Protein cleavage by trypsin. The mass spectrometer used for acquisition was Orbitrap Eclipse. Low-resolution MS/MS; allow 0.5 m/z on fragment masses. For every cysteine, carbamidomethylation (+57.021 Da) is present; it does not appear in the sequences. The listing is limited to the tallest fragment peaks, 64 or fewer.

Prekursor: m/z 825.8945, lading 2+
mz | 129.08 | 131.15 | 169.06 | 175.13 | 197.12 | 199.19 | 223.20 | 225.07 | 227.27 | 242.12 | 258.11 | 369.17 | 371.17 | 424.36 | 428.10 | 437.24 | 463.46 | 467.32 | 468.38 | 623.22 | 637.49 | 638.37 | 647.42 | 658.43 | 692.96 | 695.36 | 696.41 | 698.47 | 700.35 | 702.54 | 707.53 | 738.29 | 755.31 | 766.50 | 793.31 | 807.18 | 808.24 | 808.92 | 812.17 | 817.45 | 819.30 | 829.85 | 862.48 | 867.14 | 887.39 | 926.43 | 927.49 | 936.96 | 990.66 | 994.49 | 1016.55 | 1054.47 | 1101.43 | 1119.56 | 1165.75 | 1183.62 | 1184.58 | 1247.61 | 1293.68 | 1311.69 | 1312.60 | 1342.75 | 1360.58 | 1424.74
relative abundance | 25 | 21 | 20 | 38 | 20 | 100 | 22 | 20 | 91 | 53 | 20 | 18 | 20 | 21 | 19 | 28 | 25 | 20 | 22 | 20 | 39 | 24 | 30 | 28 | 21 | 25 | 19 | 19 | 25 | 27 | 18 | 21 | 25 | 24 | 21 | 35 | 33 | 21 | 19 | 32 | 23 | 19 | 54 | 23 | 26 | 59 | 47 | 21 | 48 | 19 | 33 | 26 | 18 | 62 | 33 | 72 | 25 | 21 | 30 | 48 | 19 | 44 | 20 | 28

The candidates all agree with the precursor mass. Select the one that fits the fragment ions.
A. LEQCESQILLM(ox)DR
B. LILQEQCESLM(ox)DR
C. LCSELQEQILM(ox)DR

Final answer: B, LILQEQCESLM(ox)DR.

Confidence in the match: 99%
Explained peaks: 175.13 y1, 437.24 y3, 637.49 y5, 766.50 y6, 926.43 y7, 1054.47 y8, 1183.62 y9, 1311.69 y10, 1424.74 y11, 227.27 b2, 468.38 b4, 1293.68 y10-H2O, 707.53 b6-H2O, 199.19 a2, 1184.58 y9 isotope, 1312.60 y10 isotope